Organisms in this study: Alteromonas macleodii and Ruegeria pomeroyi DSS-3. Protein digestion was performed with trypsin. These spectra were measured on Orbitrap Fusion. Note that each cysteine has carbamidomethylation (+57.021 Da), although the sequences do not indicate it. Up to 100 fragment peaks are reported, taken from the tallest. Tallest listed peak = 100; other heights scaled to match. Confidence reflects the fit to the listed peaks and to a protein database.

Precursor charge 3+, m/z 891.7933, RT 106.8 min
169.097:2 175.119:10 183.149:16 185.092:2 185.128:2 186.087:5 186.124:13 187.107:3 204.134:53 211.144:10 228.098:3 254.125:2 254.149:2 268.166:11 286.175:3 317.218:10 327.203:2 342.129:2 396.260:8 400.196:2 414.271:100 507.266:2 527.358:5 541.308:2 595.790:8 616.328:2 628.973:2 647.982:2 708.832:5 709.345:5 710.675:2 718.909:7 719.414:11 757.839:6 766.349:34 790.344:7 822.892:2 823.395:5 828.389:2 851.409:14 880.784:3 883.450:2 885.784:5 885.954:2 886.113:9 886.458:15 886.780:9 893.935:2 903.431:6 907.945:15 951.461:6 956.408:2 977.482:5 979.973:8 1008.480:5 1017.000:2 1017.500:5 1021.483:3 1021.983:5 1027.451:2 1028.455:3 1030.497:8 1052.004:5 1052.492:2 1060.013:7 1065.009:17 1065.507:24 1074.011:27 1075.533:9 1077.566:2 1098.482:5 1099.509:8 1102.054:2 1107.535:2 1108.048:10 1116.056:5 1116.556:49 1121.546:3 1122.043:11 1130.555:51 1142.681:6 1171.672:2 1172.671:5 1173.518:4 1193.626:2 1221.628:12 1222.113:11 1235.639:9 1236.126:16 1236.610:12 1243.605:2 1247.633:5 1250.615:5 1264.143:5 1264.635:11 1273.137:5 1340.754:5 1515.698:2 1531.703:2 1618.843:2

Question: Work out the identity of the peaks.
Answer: 183.149 -> int(LP-CO); 186.124 -> y2-H2O; 187.107 -> y2-NH3; 204.134 -> y2; 211.144 -> int(LP); 254.125 -> b2-NH3; 268.166 -> int(PLG); 317.218 -> y3; 342.129 -> int(PED); 396.260 -> y4-H2O; 400.196 -> b3; 414.271 -> y4; 527.358 -> y5; 595.790 -> b9^2+; 708.832 -> b11^2+; 757.839 -> b12-NH3^2+; 766.349 -> b12^2+; 790.344 -> b6; 822.892 -> b13^2+; 851.409 -> b14^2+; 885.784 -> precursor-H2O^3+; 886.113 -> precursor-NH3^3+; 903.431 -> b7; 907.945 -> b15^2+; 951.461 -> b16^2+; 979.973 -> b17^2+; 1021.483 -> b18-H2O^2+; 1021.983 -> b18-NH3^2+; 1030.497 -> b18^2+; 1065.009 -> b19-H2O^2+; 1065.507 -> b19-NH3^2+; 1074.011 -> b19^2+; 1121.546 -> b20-H2O^2+; 1122.043 -> b20-NH3^2+; 1130.555 -> b20^2+; 1142.681 -> y12; 1264.143 -> b23^2+; 1264.635 -> b23^2+ isotope; 1531.703 -> b12

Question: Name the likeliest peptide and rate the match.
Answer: NRENFEIMRPEDIGLSGTSLPLGK
Match confidence: 0.99